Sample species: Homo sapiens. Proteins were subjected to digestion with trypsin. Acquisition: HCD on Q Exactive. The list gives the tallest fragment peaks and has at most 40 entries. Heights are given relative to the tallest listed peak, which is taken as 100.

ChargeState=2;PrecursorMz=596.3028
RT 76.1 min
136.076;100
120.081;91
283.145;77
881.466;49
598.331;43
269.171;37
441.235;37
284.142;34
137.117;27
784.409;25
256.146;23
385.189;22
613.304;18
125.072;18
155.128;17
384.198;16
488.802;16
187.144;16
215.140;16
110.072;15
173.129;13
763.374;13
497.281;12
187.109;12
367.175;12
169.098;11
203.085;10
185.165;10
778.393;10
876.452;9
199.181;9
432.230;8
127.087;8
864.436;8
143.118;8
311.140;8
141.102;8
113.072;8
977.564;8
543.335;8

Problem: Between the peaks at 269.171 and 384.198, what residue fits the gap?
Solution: The peaks are 115.027 apart, matching aspartate (D) with residue mass 115.027.

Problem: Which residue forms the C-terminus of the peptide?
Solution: Residue: lysine (K).

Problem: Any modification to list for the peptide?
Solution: Yes, this peptide has a heavy SILAC label on K9.

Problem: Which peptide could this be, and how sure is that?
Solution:
#1 FYPWTIDNK(+8) 99%

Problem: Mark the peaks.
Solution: 120.081 = Imm-F; 136.076 = Imm-Y; 137.117 = y1-18; 155.128 = y1; 187.144 = int. TI-28; 215.140 = int. TI; 256.146 = int. PW-28; 269.171 = y2; 283.145 = a2; 284.142 = int. PW; 311.140 = b2; 367.175 = y3-17; 384.198 = y3; 385.189 = int. PWT; 432.230 = y7-18(2+); 441.235 = y7(2+); 497.281 = y4; 598.331 = y5; 613.304 = int. PWTID; 784.409 = y6; 864.436 = y7-17; 881.466 = y7

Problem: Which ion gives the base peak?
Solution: mz=136.076; ion=Imm-Y; description=the immonium ion of tyrosine

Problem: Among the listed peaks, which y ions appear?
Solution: y1, y2, y3, y4, y5, y6 and y7.

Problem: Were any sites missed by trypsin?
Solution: None.